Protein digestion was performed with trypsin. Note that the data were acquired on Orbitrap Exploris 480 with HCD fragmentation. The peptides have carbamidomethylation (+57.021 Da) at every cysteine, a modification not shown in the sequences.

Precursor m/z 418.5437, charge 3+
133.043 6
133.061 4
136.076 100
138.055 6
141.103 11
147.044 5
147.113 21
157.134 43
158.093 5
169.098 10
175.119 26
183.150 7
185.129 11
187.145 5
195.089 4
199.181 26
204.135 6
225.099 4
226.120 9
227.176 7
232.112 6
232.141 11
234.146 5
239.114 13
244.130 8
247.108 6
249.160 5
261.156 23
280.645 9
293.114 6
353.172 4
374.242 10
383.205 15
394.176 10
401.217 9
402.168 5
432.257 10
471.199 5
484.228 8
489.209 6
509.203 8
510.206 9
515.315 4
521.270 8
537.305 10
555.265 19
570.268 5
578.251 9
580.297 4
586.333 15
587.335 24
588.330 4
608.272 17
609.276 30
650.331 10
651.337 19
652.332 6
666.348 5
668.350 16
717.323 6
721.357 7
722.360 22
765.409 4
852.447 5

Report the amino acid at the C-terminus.
It is lysine (K).

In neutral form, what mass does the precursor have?
(m/z − 1.00728) × 3 = 1252.609 Da.

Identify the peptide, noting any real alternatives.
YTHSVEYLNK
ID confidence: 99%

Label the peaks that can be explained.
y_1 (147.113); y_2 (261.156); y_3 (374.242); y_4 (537.305); y_5 (666.348); y_6 (765.409); y_7 (852.447); b_4 (489.209); b_6 (717.323); y_2-17 (244.130); b_2-18 (247.108); b_4-18 (471.199); b_5-18 (570.268); immonium Y (136.076)

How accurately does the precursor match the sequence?
Calculated m/z: 418.5435; error: +0.4 ppm.

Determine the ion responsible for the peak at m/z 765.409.
m/z 765.409 is labelled y_6, which refers to the last 6 residues (VEYLNK), charge 1+.

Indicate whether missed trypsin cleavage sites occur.
Zero.

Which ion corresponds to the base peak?
Ion: immonium Y. m/z: 136.076. Corresponds to the immonium ion of tyrosine.